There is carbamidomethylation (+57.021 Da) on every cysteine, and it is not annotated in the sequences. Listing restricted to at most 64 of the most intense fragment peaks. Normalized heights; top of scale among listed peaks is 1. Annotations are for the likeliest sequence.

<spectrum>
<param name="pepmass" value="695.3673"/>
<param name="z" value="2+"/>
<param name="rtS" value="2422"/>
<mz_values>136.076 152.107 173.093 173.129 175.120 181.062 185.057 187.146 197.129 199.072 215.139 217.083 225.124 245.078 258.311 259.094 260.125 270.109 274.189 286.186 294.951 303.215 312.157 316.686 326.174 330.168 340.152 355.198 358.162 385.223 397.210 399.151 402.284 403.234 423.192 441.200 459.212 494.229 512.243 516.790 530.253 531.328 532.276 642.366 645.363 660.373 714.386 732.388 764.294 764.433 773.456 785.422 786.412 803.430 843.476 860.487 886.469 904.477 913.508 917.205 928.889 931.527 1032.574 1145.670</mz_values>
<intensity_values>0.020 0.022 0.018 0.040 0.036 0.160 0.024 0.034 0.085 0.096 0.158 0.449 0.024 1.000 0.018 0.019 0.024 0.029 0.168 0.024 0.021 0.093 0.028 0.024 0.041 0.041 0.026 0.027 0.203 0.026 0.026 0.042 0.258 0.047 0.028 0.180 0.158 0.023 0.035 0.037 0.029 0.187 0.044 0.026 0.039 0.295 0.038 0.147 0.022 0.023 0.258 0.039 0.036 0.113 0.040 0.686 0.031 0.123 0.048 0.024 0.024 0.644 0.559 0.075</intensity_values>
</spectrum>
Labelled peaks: y2 +RK (303.215), y3 +V (402.284), y4 +E (531.328), y5 +E (660.373), y6 +L (773.456), y7 +S (860.487), y8 +A (931.527), y9 +T (1032.574), y9++ (516.790), b2 +DE (245.078), b3 +L (358.162), b4 +T (459.212), b5 +A (530.253), y2-NH3 (286.186), y5-H2O (642.366), y8-H2O (913.508), b3-H2O (340.152), b4-H2O (441.200), b5-H2O (512.243), a2 (217.083), a3 (330.168), internal TA (173.093), internal LT-CO (187.146), internal LT-H2O (197.129), internal LT (215.139), internal EE (259.094), internal TAS (260.125), internal EVR (385.223)
Rank 1: DELTASLEEVRK, confident
Formula: C58H100N16O23
Matched intensity: 76%
Source protein: Catenin alpha-3 (CTNNA3, Q9UI47)
Taxon: Homo sapiens
Measured neutral mass: 1388.720 Da
Residues whose order the peaks leave open: D1-E2, R11-K12

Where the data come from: Sample from Homo sapiens. Proteins were proteolysed with trypsin. Acquired with HCD fragmentation.